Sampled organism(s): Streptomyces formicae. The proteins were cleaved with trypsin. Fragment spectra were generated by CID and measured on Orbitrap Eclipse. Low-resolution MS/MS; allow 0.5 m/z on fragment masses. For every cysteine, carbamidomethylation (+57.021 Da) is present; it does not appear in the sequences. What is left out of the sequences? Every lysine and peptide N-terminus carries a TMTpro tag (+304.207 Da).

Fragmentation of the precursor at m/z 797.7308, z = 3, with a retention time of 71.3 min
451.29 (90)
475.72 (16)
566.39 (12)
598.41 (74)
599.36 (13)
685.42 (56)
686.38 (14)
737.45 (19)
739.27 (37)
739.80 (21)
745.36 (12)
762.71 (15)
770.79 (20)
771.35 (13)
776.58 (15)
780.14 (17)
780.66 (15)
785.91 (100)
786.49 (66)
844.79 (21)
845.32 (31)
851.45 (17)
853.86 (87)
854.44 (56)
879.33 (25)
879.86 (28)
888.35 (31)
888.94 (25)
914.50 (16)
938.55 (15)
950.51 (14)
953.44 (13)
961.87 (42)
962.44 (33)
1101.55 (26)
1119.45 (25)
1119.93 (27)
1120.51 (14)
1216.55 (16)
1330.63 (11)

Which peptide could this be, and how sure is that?
VDFANSYDNM[+15.9949]QTSFK
Chance of being right: 99%

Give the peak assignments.
451.29 = y1+, 598.41 = y2+, 685.42 = y3+, 786.49 = y4+, 914.50 = y5+, 770.79 = y10++, 737.45 = b4+, 851.45 = b5+, 938.55 = b6+, 1101.55 = b7+, 1216.55 = b8+, 1330.63 = b9+, 739.27 = b10++, 853.86 = b12++, 844.79 = b12-H2O++, 888.35 = b13-H2O++, 961.87 = b14-H2O++, 599.36 = y2+ isotope, 686.38 = y3+ isotope